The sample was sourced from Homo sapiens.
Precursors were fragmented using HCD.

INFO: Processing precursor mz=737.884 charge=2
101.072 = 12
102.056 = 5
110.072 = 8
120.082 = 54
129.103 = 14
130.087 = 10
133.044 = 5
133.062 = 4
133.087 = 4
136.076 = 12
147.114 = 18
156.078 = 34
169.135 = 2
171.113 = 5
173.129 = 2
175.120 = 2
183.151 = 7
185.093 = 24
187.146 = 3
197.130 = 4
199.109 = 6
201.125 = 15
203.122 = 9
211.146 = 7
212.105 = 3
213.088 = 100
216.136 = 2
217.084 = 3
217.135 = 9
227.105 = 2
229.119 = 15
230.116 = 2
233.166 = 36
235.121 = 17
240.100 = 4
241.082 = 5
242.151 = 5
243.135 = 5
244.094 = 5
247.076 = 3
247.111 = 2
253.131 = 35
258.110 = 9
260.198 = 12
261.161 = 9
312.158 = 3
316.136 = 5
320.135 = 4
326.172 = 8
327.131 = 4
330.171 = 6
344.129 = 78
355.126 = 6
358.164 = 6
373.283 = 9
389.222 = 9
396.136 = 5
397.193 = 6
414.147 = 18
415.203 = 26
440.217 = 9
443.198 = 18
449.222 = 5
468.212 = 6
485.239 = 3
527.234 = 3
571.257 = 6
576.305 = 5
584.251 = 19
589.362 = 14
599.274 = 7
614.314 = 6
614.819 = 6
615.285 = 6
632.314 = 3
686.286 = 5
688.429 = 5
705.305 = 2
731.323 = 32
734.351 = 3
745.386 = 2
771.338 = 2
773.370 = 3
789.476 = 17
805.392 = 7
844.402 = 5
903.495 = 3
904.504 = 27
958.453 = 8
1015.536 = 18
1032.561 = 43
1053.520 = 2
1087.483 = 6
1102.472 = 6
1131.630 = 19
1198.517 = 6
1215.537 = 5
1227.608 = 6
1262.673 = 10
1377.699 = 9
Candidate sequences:
1) PDMVQN(+0.98)TVSELIK (99%)
PTMs: deamidation on N6
Molecular formula: C63H107N15O23S
Calculated mass: 1473.7385 Da
Species: Homo sapiens
Observed mass: 1473.753 Da
Residues whose order the peaks leave open: S9-E10
Labelled peaks:
- Imm-Q, 101.072
- Imm-E, 102.056
- y1-H2O, 129.103
- y1-NH3, 130.087
- y1, 147.114
- int(TV-CO), 173.129
- a2, 185.093
- int(TV), 201.125
- b2, 213.088
- int(N(+0.98)T), 217.084
- int(EL), 243.135
- int(QN(+0.98)), 244.094
- int(DM), 247.076
- y2, 260.198
- a3, 316.136
- b3, 344.129
- y3, 373.283
- a4, 415.203
- b4, 443.198
- b5, 571.257
- y5, 589.362
- b6, 686.286
- y6, 688.429
- y7, 789.476
- y8, 904.504
- y9-NH3, 1015.536
- y9, 1032.561
- b10, 1102.472
- y10, 1131.630
- y11, 1262.673
- y12, 1377.699